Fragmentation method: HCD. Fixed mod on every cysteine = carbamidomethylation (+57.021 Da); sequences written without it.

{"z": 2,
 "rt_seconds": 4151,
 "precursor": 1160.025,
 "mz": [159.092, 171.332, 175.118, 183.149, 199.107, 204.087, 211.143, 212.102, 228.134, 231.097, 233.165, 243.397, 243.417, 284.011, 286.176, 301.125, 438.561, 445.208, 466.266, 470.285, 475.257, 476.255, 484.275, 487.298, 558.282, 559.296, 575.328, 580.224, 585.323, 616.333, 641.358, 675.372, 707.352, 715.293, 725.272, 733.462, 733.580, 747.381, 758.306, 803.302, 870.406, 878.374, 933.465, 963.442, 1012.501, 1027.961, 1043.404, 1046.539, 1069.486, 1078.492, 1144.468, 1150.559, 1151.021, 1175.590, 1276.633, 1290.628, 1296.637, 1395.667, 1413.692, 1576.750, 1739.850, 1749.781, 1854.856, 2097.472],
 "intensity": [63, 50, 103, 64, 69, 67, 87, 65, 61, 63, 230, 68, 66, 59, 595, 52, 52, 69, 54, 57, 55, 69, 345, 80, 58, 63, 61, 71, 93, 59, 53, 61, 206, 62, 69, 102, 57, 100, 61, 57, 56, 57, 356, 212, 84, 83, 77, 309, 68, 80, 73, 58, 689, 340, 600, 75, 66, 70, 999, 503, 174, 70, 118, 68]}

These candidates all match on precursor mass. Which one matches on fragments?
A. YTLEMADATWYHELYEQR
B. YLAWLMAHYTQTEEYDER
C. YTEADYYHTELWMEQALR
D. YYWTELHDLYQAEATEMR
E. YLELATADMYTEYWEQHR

Chosen: C (YTEADYYHTELWMEQALR). For the b and y ions, the match counts are 3 for A, 2 for B, 20 for C, 3 for D and 2 for E.

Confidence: very strong
Peak assignments: W immonium at 159.092, y1 at 175.118, internal-TE at 231.097, y4 at 487.298, b5 at 580.224, y5 at 616.333, y11^2 at 707.352, b6-H2O at 725.272, y6 at 747.381, y13^2 at 870.406, y7 at 933.465, y15^2 at 963.442, y16^2 at 1027.961, b8 at 1043.404, y8 at 1046.539, y17-H2O^2 at 1069.486, y17^2 at 1078.492, b9 at 1144.468, parent-H2O^2 at 1151.021, y9 at 1175.590, y10 at 1276.633, y11-H2O at 1395.667, y11 at 1413.692, y12 at 1576.750, y13 at 1739.850, y14 at 1854.856